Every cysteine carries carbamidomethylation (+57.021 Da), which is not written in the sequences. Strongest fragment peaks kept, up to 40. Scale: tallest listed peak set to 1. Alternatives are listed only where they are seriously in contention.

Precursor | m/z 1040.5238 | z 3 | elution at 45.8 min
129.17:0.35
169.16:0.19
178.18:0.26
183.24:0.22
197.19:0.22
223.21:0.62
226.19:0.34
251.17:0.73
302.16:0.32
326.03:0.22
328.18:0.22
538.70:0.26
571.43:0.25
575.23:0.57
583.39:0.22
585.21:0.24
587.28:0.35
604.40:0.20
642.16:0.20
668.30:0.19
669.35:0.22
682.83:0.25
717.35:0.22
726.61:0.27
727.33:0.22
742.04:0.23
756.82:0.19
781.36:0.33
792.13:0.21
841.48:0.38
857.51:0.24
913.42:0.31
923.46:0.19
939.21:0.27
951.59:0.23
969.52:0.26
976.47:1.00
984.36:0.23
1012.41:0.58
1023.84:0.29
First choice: HLCTNTWVHSTNIPIDKEEEKPVMLK
Est. probability: 90%
Other possibilities: none
Modifications: only the fixed ones | Chemical formula: C137H219N37O42S2 | Mass error: -2.7 ppm | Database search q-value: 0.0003 | Protein: Inositol 1,4,5-trisphosphate-gated calcium channel ITPR1 (ITPR1, Q14643) | Protein positions: 392-417 | Organism: Homo sapiens | Neutral mass: 3118.550 Da | Order not shown by the fragments: H1-L2, C3-T6, S10-T11, I13-K21, P22-K26
Peak identities: 129.17 -> y1-H2O+, 223.21 -> a2+, 251.17 -> b2+, 575.23 -> b9++, 587.28 -> y5+, 669.35 -> b11++, 726.61 -> b12++, 727.33 -> b6+, 913.42 -> b7+, 984.36 -> a8+, 1012.41 -> b8+

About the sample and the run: The sample analysed here came from Homo sapiens. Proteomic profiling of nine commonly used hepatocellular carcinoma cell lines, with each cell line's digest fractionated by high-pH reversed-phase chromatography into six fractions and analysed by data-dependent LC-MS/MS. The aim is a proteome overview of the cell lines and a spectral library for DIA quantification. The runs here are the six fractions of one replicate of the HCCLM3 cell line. Experimental condition: run type: fraction series; strain: HCCLM3; material: cultured cells; health: hepatocellular carcinoma; medium: DMEM with 10% fetal bovine serum; extract: whole-cell lysate tryptic peptides, high-pH reversed-phase fractionated; fraction: 5. The protein sample was treated with trypsin for digestion. The measurements used Q Exactive HF as the mass spectrometer and HCD for fragmentation. Fragments were measured at unit resolution, so match them within 0.5 m/z.